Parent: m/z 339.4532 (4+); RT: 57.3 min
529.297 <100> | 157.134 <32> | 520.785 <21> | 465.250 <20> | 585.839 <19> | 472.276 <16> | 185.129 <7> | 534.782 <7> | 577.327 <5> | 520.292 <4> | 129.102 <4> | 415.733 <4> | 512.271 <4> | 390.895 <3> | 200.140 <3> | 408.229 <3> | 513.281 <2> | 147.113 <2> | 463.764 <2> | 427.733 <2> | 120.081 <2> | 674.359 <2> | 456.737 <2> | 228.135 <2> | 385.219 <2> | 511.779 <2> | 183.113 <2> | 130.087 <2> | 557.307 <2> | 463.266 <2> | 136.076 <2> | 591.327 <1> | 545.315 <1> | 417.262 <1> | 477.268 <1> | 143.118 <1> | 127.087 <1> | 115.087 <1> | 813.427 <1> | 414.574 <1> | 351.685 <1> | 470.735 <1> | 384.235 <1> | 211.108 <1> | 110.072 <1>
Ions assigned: 147.11 y1; 545.32 y5; 674.36 y6; 415.73 y7 2+; 472.28 y8 2+; 529.30 y9 2+; 585.84 y10 2+; 390.90 y10 3+; 414.57 y11 3+; 185.13 b2; 129.10 y1-H2O; 130.09 y1-NH3; 813.43 y7-NH3; 463.27 y8-H2O 2+; 463.76 y8-NH3 2+; 520.29 y9-H2O 2+; 520.79 y9-NH3 2+; 577.33 y10-NH3 2+; 157.13 a2; 200.14 int(LN-CO); 228.14 int(LN); 384.24 int(NLR); 513.28 int(NLRE)
Likeliest peptide: IALNLREQGRGK [99%]
Precursor mass error: -0.3 ppm | Bond coverage: 8 of 11 | From protein: Formimidoyltransferase-cyclodeaminase (FTCD, O95954) | Residues: 199-210 | Species: Homo sapiens

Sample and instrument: Organism of origin: Homo sapiens. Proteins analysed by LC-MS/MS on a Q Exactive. Sample conditions: method: Q Exactive, LC-MS/MS. For digestion, trypsin was used. Fragmentation | HCD.